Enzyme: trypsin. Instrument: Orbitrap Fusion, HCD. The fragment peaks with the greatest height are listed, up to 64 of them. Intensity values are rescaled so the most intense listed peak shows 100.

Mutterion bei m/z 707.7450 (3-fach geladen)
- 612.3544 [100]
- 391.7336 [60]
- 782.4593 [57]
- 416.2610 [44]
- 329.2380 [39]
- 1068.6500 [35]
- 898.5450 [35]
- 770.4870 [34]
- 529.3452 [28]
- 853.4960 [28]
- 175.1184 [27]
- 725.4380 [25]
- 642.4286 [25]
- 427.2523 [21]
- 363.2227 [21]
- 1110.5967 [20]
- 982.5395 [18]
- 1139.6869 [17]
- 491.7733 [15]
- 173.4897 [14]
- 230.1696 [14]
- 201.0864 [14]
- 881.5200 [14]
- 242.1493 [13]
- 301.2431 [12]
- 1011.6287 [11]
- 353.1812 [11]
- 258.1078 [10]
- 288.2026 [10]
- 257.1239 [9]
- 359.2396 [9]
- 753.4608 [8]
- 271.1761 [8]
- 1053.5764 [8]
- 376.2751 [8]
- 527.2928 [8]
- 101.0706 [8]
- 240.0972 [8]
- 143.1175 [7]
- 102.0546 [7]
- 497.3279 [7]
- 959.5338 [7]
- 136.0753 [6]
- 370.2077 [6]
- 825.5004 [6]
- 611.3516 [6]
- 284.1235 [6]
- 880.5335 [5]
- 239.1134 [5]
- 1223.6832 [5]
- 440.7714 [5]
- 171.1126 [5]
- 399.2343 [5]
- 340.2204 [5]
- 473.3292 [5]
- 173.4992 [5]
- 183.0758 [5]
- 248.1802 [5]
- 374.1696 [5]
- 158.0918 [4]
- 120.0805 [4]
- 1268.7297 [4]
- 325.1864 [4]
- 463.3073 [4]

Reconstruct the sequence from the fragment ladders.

With m/z 707.7450 and charge 3+, the precursor has a neutral mass of 2120.213 Da.

y series, read from the C-terminus, beginning at water plus a proton (19.018):
y1 175.1184: +156.1006 = R
y2 288.2026: +113.0842 = L/I
y3 359.2396: +71.0370 = A
y4 416.2610: +57.0214 = G
y5 529.3452: +113.0842 = L/I
y6 642.4286: +113.0834 = L/I
y7 770.4870: +128.0584 = Q
y8 898.5450: +128.0580 = Q
y9 1011.6287: +113.0837 = L/I
y10 1068.6500: +57.0213 = G
y11 1139.6869: +71.0369 = A
y12 1268.7297: +129.0428 = E
Intact peptide (MH+) less the final y ion: 852.49 = an unread stretch

From a start of one proton (1.007), the b ions read from the N-terminal end:
b1 329.2380: +328.2307 = V with the terminal +229.16
b3 497.3279: +168.0899 = a mass that would fit A + P
b4 612.3544: +115.0265 = D
b5 725.4380: +113.0836 = L/I
b6 782.4593: +57.0213 = G
b7 853.4960: +71.0367 = A
b8 982.5395: +129.0435 = E
b9 1053.5764: +71.0369 = A
b10 1110.5967: +57.0203 = G
b11 1223.6832: +113.0865 = L/I

These steps get as far as (tmt)-V<gap 168.0899>DLGAEAGLQQLLGALR, leaving the gaps open. Read L as L or I.

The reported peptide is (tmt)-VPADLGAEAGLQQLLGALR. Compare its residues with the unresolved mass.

The gap of 168.0899 is PA, calculated 168.090.
The whole peptide comes to 2120.216 Da, against 2120.213 measured.

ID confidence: high
Peak annotations: b4 (612.3544), b6 (782.4593), y4 (416.2610), b1 (329.2380), y10 (1068.6500), y8 (898.5450), y7 (770.4870), y5 (529.3452), b7 (853.4960), y1 (175.1184), b5 (725.4380), y6 (642.4286), b10 (1110.5967), b8 (982.5395), y11 (1139.6869), tag ion (230.1696), int(AE) (201.0864), y8-NH3 (881.5200), int(LQ) (242.1493), a1 (301.2431), y9 (1011.6287), int(GAE) (258.1078), y2 (288.2026), int(QQ) (257.1239), y3 (359.2396), y7-NH3 (753.4608), y2-NH3 (271.1761), b9 (1053.5764), immonium Q (101.0706), int(GAE-H2O) (240.0972), int(LG-CO) (143.1175), immonium E (102.0546), b3 (497.3279), int(LQQ) (370.2077), a7 (825.5004), int(PAD) (284.1235), b11 (1223.6832), int(LG) (171.1126), y4-NH3 (399.2343), int(AE-H2O) (183.0758), y1-NH3 (158.0918), y12 (1268.7297)